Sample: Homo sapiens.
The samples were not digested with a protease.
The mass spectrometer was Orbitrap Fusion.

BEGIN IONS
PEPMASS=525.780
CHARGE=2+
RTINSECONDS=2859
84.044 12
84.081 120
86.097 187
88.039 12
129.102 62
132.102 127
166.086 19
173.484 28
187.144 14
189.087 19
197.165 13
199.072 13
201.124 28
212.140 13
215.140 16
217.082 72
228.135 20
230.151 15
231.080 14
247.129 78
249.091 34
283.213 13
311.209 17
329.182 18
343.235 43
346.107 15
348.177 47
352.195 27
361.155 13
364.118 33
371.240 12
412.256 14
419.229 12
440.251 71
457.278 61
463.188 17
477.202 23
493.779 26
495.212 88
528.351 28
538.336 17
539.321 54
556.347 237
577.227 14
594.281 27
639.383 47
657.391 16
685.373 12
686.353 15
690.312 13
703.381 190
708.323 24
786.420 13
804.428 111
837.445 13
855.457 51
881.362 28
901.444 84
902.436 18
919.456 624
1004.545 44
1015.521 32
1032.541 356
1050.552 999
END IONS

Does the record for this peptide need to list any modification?
Yes, it carries oxidation on M6.

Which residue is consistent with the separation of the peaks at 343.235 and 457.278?
Spacing 114.043 -> asparagine (N), residue mass 114.043.

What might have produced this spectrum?
KTLNVM[+15.9949]TDL, probability 99%

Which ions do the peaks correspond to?
132.10 y1, 247.13 y2, 348.18 y3, 495.21 y4, 594.28 y5, 708.32 y6, 230.15 b2, 343.24 b3, 457.28 b4, 556.35 b5, 703.38 b6, 352.20 b6^2, 804.43 b7, 919.46 b8, 477.20 y4-H2O, 690.31 y6-H2O, 212.14 b2-H2O, 440.25 b4-NH3, 538.34 b5-H2O, 539.32 b5-NH3, 639.38 b6-CH4SO, 685.37 b6-H2O, 686.35 b6-NH3, 786.42 b7-H2O, 855.46 b8-CH4SO, 901.44 b8-H2O, 902.44 b8-NH3, 528.35 a5, 493.78 p-CH4SO^2, 1050.55 p, 187.14 int(TL-CO), 189.09 int(TD-CO), 199.07 int(TD-H2O), 215.14 int(TL), 217.08 int(TD), 228.14 int(LN), 231.08 int(M[+15.9949]T-H2O), 249.09 int(M[+15.9949]T), 329.18 int(TLN), 346.11 int(M[+15.9949]TD-H2O), 361.16 int(NVM[+15.9949]), 364.12 int(M[+15.9949]TD), 463.19 int(VM[+15.9949]TD), 84.08 immonium K-NH3, 86.10 immonium L/I, 88.04 immonium D

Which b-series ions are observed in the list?
b2, b3, b4, b5, b6, b7 and b8.